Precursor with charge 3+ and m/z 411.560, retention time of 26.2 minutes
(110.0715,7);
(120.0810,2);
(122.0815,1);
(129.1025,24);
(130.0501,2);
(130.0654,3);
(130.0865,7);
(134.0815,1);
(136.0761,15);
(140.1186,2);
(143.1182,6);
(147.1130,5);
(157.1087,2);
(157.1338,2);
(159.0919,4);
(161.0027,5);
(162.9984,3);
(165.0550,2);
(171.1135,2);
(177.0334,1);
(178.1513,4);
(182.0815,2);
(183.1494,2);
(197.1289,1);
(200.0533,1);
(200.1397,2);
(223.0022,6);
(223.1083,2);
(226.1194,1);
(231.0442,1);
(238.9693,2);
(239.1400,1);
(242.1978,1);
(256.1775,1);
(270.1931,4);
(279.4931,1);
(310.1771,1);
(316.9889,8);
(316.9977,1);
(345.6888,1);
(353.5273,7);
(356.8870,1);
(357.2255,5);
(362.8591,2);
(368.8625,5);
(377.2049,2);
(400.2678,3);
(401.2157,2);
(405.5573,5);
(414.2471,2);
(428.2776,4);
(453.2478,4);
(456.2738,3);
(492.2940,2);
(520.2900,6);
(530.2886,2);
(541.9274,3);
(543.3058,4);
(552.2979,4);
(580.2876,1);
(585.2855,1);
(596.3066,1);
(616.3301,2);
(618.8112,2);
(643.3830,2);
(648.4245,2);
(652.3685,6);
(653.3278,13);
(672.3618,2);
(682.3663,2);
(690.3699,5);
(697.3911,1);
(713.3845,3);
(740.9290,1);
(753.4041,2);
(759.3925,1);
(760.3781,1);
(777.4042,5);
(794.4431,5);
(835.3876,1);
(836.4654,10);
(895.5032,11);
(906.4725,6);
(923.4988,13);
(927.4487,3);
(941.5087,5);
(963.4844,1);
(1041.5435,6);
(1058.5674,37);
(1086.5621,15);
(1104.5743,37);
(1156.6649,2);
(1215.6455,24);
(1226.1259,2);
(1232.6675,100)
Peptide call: RLWSHRSYK
Confidence in the match: secure
Modifications: none | Molecular formula: C56H85N19O13 | Calculated mass: 1231.6574 Da | Explained intensity: 55% | Cleavages seen: 6 of 8 | Species: Homo sapiens
Labelled peaks: {"p": 1232.67, "a8": 1058.57, "y1-H2O": 129.10, "imm Y": 136.08, "b8": 1086.56, "b7": 923.50, "a7": 895.50, "b6": 836.47, "y1-NH3": 130.09, "imm H": 110.07, "b7-NH3": 906.47, "y6": 777.40, "p-H2O+++": 405.56, "y5": 690.37, "y1": 147.11, "b4": 543.31, "imm W": 159.09, "b2": 270.19, "b7-H2O++": 453.25, "a3": 428.28, "b3": 456.27, "y5-H2O": 672.36, "y5++": 345.69, "y7": 963.48, "y6-H2O": 759.39, "y2": 310.18, "y6-NH3": 760.38, "a2": 242.20}

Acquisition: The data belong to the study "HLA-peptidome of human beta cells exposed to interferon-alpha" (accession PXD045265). The sample analysed here came from Homo sapiens. Immunopeptidomics of the human ECN90 beta-cell line, resting or exposed to interferon-alpha, to see how the cytokine changes the HLA class I peptide repertoire. Only interferon-alpha-treated runs are present in this subset, with biological replicates split into odd and even HPLC fractions. Conditions of this sample: strain: ECN90 beta-cell line; material: pancreatic beta cells; treatment: interferon-alpha; fraction: odd HPLC fractions pool. The spectra come from peptides that were not subjected to protease digestion. The experiment used Q Exactive HF as its mass spectrometer.